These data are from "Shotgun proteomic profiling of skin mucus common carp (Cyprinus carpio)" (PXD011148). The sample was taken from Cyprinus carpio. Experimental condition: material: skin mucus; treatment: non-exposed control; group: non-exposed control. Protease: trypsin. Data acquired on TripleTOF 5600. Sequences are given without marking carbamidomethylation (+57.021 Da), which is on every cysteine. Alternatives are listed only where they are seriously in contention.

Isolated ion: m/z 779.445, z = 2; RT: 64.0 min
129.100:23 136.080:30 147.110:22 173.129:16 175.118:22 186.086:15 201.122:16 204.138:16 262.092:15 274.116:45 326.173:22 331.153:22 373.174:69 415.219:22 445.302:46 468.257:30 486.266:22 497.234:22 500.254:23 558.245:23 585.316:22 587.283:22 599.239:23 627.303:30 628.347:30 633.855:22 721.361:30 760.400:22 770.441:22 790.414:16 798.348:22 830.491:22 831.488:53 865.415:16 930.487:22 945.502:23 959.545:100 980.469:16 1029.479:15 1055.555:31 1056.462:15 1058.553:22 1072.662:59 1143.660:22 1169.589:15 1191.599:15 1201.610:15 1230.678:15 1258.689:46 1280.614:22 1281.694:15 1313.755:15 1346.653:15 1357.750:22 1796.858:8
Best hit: LSVDALGALTGDLKGK
Confidence: very likely
Modifications: none
Molecular formula: C68H120N18O23
Calculated monoisotopic mass: 1556.8774 Da
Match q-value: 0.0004
Precursor neutral mass: 1556.875 Da
Ions assigned: y1-H2O = 129.100, y1 = 147.110, a2 = 173.129, b2 = 201.122, y2 = 204.138, b4 = 415.219, y4 = 445.302, prec-H2O++ = 770.441, y8 = 831.488, y10 = 959.545, y12 = 1143.660, y13 = 1258.689, y14 = 1357.750